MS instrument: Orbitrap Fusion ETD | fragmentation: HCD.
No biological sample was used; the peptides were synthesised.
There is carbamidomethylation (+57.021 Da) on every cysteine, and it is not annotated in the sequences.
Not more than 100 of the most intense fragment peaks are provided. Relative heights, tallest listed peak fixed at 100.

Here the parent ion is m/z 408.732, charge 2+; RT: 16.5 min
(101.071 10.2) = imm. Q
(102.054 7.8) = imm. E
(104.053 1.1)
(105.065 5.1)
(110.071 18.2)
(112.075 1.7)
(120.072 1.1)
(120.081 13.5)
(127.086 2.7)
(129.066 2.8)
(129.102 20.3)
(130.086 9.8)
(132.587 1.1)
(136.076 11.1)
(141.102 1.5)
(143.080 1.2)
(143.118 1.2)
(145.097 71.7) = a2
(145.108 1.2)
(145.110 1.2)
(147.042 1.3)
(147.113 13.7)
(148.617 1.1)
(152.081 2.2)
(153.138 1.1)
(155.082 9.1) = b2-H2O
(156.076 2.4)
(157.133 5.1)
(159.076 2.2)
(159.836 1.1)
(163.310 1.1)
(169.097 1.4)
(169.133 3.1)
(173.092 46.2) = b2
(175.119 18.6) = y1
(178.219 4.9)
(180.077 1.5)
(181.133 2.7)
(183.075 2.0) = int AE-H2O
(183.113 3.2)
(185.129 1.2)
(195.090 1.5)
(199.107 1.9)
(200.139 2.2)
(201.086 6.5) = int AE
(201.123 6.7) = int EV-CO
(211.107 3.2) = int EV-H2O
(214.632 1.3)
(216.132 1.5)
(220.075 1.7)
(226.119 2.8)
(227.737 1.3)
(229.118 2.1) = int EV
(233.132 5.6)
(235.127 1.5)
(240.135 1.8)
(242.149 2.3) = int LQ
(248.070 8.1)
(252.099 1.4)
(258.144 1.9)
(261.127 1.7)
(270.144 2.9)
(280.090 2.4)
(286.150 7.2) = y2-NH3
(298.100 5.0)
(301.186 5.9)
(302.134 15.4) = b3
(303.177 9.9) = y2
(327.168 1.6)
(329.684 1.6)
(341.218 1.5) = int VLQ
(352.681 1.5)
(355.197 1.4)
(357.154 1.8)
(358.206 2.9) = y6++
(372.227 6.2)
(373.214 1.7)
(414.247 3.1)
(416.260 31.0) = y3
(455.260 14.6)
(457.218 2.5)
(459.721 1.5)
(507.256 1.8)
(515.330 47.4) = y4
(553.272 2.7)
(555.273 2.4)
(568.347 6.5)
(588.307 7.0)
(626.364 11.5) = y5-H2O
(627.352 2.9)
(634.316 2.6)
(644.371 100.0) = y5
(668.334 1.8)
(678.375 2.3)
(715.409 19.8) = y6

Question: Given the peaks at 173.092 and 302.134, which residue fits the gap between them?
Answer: Here the gap is 129.042, a match for glutamate (E) with its residue mass of 129.043.

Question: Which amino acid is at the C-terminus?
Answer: Arginine (R).

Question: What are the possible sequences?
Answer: TAEVLQR
Confidence in the match: high, 98%

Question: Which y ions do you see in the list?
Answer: y1, y2, y3, y4, y5 and y6.

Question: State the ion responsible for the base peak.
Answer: The ion y5 gives the peak at m/z 644.371; it corresponds to the last 5 residues (EVLQR), charge 1+.

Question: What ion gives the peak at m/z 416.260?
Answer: At m/z 416.260 the ion is y3, which denotes the last 3 residues (LQR), charge 1+.